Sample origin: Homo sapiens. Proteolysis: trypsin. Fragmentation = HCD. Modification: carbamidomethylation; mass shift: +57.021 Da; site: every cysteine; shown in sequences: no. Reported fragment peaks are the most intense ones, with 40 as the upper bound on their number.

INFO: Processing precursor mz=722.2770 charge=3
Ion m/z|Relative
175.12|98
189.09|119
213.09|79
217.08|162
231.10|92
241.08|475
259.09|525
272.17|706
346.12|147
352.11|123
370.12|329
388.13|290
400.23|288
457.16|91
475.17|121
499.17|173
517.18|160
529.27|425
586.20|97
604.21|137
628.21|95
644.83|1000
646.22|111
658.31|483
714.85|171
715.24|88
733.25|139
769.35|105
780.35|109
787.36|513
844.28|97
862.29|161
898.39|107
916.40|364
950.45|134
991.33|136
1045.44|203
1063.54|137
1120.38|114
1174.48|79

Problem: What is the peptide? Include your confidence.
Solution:
- SEEEEEEEEEEEEEQPR (very high)

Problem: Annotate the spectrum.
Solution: 175.12 is y1+; 189.09 is a2+; 217.08 is b2+; 231.10 is int(EE-CO); 241.08 is int(EE-H2O); 259.09 is int(EE); 272.17 is y2+; 346.12 is b3+; 370.12 is int(EEE-H2O); 388.13 is int(EEE); 400.23 is y3+; 457.16 is b4-H2O+; 475.17 is b4+; 517.18 is int(EEEE); 529.27 is y4+; 586.20 is b5-H2O+; 604.21 is b5+; 658.31 is y5+; 715.24 is b6-H2O+; 733.25 is b6+; 769.35 is y6-H2O+; 787.36 is y6+; 844.28 is b7-H2O+; 862.29 is b7+; 898.39 is y7-H2O+; 916.40 is y7+; 991.33 is b8+; 1045.44 is y8+; 1120.38 is b9+; 1174.48 is y9+

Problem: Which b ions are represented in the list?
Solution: b2, b3, b4, b5, b6, b7, b8 and b9.

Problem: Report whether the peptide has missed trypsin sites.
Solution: The peptide contains none.

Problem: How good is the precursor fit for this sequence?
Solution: Compared with the calculated m/z (722.2769), the error amounts to +0.2 ppm.